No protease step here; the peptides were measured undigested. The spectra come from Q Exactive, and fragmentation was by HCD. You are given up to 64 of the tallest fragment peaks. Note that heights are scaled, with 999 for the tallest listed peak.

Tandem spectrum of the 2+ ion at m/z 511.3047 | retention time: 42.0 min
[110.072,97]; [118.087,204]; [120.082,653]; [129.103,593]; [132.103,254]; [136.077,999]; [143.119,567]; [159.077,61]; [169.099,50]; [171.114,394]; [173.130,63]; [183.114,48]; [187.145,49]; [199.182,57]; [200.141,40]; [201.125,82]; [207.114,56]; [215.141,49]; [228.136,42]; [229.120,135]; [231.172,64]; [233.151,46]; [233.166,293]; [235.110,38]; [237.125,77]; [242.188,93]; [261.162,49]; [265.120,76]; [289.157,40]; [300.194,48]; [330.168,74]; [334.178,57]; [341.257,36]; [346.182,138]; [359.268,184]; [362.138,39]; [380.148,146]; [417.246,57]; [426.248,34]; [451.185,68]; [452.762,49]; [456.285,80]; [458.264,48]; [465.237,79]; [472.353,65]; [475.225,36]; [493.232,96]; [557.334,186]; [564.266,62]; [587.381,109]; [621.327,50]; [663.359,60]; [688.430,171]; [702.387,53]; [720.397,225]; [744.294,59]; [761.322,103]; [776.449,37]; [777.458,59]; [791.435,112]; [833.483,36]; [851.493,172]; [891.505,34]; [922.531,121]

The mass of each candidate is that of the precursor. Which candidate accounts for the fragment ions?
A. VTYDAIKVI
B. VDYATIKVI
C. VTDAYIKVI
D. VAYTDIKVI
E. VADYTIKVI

D, VAYTDIKVI. Number of matched b and y ions: 7 for A, 6 for B, 7 for C, 12 for D and 9 for E.

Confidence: 99%
Fragment annotation: 136.077 (Imm-Y), 143.119 (a2), 171.114 (b2), 132.103 (y1), 359.268 (y3), 851.493 (y7), 688.430 (y6), 380.148 (int YTD), 229.120 (int DI), 922.531 (y8), 791.435 (b7), 587.381 (y5), 493.232 (int YTDI), 242.188 (int IK), 201.125 (int DI-CO), 456.285 (int DIKV), 237.125 (int YT-CO), 265.120 (int YT), 330.168 (int TDI), 451.185 (int AYTD), 472.353 (y4), 231.172 (y2), 334.178 (b3), 417.246 (y7-H2O 2+), 207.114 (int AY-CO), 452.762 (y8-H2O 2+), 458.264 (int TDIK), 362.138 (int YTD-H2O), 235.110 (int AY), 341.257 (y3-H2O), 833.483 (y7-H2O), 426.248 (y7 2+)